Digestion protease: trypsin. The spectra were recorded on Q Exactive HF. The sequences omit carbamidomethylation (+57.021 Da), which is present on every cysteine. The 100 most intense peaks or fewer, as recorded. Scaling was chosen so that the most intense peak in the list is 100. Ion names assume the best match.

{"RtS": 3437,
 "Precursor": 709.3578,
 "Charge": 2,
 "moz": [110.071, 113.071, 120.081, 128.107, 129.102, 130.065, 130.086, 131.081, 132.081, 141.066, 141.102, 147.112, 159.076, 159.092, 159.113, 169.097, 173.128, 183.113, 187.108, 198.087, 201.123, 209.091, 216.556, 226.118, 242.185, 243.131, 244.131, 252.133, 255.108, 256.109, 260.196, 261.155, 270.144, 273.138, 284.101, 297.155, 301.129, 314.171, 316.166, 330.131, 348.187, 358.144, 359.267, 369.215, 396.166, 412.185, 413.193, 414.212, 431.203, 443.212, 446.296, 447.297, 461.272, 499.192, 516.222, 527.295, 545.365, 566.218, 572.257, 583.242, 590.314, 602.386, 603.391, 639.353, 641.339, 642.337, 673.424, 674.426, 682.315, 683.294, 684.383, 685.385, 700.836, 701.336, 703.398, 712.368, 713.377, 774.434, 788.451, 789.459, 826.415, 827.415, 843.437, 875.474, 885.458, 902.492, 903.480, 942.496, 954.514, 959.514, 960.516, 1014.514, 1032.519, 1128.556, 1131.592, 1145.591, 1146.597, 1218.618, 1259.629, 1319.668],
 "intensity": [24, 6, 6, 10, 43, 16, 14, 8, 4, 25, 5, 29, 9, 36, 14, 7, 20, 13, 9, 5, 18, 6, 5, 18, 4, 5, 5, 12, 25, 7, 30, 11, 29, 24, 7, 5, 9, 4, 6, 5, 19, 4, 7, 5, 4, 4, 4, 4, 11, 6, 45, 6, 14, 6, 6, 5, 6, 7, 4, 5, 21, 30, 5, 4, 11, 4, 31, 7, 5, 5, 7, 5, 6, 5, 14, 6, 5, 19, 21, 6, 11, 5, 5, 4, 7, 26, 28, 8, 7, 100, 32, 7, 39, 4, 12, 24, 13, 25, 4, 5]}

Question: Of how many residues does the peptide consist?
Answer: Its length is 14 residues.

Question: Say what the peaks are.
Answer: 129.10 [y1-H2O], 130.09 [y1-NH3], 131.08 [a2], 141.07 [b2-H2O], 147.11 [y1], 159.08 [b2], 159.09 [immonium W], 159.11 [int(VS-CO)], 169.10 [int(VS-H2O)], 187.11 [int(VS)], 226.12 [int(GVS-H2O)], 242.19 [y2-H2O], 244.13 [int(GVS)], 255.11 [b3-H2O], 256.11 [b3-H2O isotope], 260.20 [y2], 301.13 [int(NW)], 359.27 [y3], 446.30 [y4], 447.30 [y4 isotope], 499.19 [b5-NH3], 516.22 [b5], 545.37 [y5], 602.39 [y6], 603.39 [y6 isotope], 673.42 [y7], 674.43 [y7 isotope], 700.84 [precursor-NH3++], 701.34 [precursor-NH3++ isotope], 788.45 [y8], 789.46 [y8 isotope], 885.46 [y9-NH3], 902.49 [y9], 942.50 [y10-NH3], 959.51 [y10], 960.52 [y10 isotope], 1128.56 [y11-NH3], 1145.59 [y11], 1146.60 [y11 isotope], 1259.63 [y12]

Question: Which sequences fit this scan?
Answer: GTNWGNDAGVSVLK (confident, 99%)
Likely also present: VTSVEEAIEISNK, 2+, precursor 709.87. Ions: 201.12 [b2], 261.16 [y2], 348.19 [y3], 461.27 [y4], 590.31 [y5], 703.40 [y6], 774.43 [y7], 903.48 [y8], 1032.52 [y9], 1131.59 [y10], 1218.62 [y11], 1319.67 [y12]